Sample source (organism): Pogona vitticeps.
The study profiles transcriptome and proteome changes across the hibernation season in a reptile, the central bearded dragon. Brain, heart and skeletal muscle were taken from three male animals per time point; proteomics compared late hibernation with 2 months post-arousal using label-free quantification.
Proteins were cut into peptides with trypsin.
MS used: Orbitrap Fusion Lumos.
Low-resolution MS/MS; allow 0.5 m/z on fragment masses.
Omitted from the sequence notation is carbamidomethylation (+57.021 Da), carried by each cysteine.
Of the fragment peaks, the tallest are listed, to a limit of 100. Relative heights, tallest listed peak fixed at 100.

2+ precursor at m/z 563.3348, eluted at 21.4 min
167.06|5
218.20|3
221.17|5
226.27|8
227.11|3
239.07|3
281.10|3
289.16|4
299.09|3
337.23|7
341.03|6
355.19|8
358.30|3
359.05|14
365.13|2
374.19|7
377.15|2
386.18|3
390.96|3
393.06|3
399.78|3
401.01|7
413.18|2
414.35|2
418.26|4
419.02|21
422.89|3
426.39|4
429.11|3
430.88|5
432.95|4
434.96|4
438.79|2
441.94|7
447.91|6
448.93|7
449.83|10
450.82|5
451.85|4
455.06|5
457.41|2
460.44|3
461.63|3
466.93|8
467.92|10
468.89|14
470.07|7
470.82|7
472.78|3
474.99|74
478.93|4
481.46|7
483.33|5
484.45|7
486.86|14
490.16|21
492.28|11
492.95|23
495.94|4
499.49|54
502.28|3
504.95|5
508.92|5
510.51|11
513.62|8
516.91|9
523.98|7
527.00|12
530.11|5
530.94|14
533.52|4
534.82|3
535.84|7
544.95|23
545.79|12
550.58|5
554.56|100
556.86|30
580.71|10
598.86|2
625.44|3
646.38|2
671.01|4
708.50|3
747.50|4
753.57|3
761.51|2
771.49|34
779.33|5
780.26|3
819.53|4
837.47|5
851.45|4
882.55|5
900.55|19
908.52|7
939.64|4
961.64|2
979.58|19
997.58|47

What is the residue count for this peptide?
10 residues in total.

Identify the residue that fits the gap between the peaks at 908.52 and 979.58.
Observed 71.06, residue mass 71.04, matched to alanine (A).

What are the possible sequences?
KPEPKKEAAK
Confidence: very strong, 99%

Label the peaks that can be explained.
precursor-H2O++ = 554.56 | y9++ = 499.49 | y9 = 997.58 | y7 = 771.49 | b9 = 979.58 | y8 = 900.55 | b3 = 355.19 | b3-H2O = 337.23 | b8 = 908.52 | b7 = 837.47 | y8-H2O = 882.55 | y4 = 418.26 | y3 = 289.16 | b7-H2O = 819.53 | y7-H2O = 753.57 | y2 = 218.20 | b6 = 708.50 | b9-H2O = 961.64